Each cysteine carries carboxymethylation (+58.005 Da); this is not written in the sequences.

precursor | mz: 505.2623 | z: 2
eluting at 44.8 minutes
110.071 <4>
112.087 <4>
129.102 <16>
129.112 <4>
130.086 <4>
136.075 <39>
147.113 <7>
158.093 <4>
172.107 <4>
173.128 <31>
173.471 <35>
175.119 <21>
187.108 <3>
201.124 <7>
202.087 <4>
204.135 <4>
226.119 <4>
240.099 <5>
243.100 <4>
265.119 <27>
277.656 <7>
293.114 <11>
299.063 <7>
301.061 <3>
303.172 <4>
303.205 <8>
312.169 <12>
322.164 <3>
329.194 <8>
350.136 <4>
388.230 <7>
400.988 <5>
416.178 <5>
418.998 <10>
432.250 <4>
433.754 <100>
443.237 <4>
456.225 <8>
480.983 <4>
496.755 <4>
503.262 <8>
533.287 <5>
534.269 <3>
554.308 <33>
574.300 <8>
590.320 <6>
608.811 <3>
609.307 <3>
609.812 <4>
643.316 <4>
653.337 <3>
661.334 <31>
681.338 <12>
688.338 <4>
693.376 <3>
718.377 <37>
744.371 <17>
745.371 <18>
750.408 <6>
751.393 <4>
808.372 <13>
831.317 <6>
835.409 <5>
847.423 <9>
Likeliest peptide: [Formyl]-DVGRPQPGR
Certainty: medium
Neutral mass: 1008.510 Da
Fragment assignments: R-NH3 immonium at 112.087 | y1-NH3 at 158.093 | y1 at 175.119 | b2 at 243.100 | y5++ at 277.656 | y3-NH3 at 312.169 | y3 at 329.194 | y8++ at 433.754 | b4 at 456.225 | prec-NH3++ at 496.755 | y5 at 554.308 | a6 at 653.337 | b6 at 681.338 | y6-NH3 at 693.376 | y7-NH3 at 750.408 | b8 at 835.409

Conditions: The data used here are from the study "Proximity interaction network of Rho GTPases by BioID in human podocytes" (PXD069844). Sampled organism(s): Homo sapiens. The sample: material: immortalized podocytes, streptavidin pulldown; treatment: BioID bait Rac1; genotype: wild type. Proteolytic enzyme: trypsin. Acquisition was done on Orbitrap Fusion.